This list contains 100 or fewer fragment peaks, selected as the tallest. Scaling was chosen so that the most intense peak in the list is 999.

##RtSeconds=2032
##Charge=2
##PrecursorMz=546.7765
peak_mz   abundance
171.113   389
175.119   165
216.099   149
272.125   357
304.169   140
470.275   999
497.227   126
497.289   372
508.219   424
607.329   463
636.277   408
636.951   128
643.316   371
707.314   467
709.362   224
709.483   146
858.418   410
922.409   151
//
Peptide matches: {"VGDVDHPTPR": "90%"}
Elemental formula: C46H73N15O16 | Precursor error: +2.3 ppm | Explained intensity: 36% | Protein match: Arylsulfatase (atsA, Q5LNC6) | Protein's organism: Ruegeria pomeroyi | Measured neutral mass: 1091.538 Da
Fragment ions: 470.275 -> y4, 607.329 -> y5, 272.125 -> b3, 175.119 -> y1, 304.169 -> y5^2+
Probably co-isolated: GLSGAAQGM(ox)ER (2+, m/z 546.76): 171.113 -> b2, 508.219 -> y4, 636.277 -> y5, 707.314 -> y6, 922.409 -> y9

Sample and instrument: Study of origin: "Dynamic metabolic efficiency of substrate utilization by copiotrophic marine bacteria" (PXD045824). Species in the dataset: Alteromonas macleodii and Ruegeria pomeroyi DSS-3. Sample conditions: strain: DSS-3; material: cells; medium: acetate. Proteins were subjected to digestion with trypsin. Recorded on Orbitrap Fusion.